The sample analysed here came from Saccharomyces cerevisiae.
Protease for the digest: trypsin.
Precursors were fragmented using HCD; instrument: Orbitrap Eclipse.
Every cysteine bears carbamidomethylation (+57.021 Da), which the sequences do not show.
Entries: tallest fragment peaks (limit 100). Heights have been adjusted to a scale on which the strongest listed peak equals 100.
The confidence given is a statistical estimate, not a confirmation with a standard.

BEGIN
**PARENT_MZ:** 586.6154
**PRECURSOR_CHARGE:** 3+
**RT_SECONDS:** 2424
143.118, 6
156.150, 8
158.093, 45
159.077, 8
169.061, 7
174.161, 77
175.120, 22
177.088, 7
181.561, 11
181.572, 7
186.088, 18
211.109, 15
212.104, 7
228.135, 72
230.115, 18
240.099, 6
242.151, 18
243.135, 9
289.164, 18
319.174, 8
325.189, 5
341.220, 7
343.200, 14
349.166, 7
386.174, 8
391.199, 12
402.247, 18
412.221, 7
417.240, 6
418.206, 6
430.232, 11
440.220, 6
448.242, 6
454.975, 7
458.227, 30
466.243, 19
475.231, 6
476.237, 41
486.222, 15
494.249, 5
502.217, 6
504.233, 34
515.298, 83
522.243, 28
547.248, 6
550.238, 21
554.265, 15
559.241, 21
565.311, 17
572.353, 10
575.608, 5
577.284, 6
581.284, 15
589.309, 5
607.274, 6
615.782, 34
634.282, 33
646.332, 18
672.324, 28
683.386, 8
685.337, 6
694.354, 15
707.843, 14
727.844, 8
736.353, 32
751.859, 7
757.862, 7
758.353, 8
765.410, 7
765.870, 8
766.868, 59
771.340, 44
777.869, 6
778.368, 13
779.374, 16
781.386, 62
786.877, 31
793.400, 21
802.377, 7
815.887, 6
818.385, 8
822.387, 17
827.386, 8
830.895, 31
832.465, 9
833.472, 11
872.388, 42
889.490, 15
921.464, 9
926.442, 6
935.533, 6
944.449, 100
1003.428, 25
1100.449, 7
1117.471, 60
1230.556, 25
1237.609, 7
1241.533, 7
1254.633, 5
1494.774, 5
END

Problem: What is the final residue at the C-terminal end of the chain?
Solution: Arginine (R)

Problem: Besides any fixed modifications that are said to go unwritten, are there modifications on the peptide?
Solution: No, none.

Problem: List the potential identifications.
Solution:
1. NATGALLNMTHSEENR (prob. 99%)

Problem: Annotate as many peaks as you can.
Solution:
| m/z | ion |
|---|---|
| 158.093 | a2 |
| 169.061 | b2-NH3 |
| 175.120 | y1 |
| 186.088 | b2 |
| 212.104 | int. ATG-H2O |
| 230.115 | int. ATG |
| 242.151 | int. GAL |
| 289.164 | y2 |
| 341.220 | int. LLN |
| 343.200 | int. TGAL |
| 386.174 | y6 2+ |
| 418.206 | y3 |
| 502.217 | y8 2+ |
| 547.248 | y4 |
| 550.238 | y9-H2O 2+ |
| 554.265 | b11-NH3 2+ |
| 559.241 | y9 2+ |
| 607.274 | y10-NH3 2+ |
| 615.782 | y10 2+ |
| 634.282 | y5 |
| 672.324 | y11 2+ |
| 707.843 | y12 2+ |
| 727.844 | y13-NH3 2+ |
| 736.353 | y13 2+ |
| 771.340 | y6 |
| 777.869 | y14-H2O 2+ |
| 778.368 | y14-NH3 2+ |
| 786.877 | y14 2+ |
| 872.388 | y7 |
| 1003.428 | y8 |
| 1100.449 | y9-NH3 |
| 1117.471 | y9 |
| 1230.556 | y10 |

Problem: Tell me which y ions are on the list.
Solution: y1, y2, y3, y4, y5, y6, y7, y8, y9, y10, y11, y12, y13 and y14.

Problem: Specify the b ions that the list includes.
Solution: b2.